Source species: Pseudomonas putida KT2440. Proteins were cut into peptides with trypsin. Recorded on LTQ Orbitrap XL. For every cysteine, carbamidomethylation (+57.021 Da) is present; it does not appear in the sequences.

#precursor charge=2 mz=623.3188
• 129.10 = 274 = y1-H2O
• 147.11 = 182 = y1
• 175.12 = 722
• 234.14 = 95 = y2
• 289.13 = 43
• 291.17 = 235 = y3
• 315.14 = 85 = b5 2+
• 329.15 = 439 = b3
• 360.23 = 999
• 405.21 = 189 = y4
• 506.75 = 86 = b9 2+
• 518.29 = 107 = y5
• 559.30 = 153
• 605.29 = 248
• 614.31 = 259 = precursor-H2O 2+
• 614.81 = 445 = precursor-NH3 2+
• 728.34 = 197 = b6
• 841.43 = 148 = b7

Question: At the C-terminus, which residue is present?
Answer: Lysine, K.

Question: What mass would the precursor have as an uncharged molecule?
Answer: A neutral mass of 1244.623 Da follows from (m/z − 1.00728) × 2.

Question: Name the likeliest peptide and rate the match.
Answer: RGDHYVLNGSK
Match probability: 99%